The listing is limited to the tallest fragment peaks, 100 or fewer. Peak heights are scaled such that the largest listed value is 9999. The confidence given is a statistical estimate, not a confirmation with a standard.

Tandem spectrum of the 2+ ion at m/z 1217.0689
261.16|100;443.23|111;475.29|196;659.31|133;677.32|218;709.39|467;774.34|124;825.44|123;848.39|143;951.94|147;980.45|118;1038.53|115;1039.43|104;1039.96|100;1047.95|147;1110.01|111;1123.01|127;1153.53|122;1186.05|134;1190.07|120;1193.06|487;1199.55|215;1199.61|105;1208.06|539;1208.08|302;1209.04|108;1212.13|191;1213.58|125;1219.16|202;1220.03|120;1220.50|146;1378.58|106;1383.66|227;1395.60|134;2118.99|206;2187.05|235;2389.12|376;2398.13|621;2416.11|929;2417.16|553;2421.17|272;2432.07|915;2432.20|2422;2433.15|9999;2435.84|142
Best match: NTVQFSNGTTGSSNPTMSFTLNK, probability 90%
Formula: C102H161N29O38S | Monoisotopic mass: 2432.1278 Da | Precursor mass error: -1.9 ppm | Backbone bonds with an ion: 9 of 22 | Precursor neutral mass: 2432.123 Da | Residues the ladder does not order: N1-V3, F5-S6, N7-G8, G11-N14, P15-M17, S18-F19, T20-L21, N22-K23
Fragment ions:
261.16  y2
443.23  b4
475.29  y4
659.31  b6-H2O
677.32  b6
709.39  y6
774.34  b7-NH3
848.39  b8
1038.53  y9
1208.06  p-H2O++
1378.58  b14-NH3
1383.66  y13
1395.60  b14
2118.99  y20
2433.15  p

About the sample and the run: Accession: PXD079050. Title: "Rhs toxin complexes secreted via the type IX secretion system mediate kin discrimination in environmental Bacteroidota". Taxon: Chryseobacterium nematophagum. Conditions of this sample: material: culture supernatant (secreted proteins); genotype: wild type; time: overnight culture; extract: TCA precipitation. The protein sample was treated with trypsin for digestion. The measurements were made on timsTOF HT.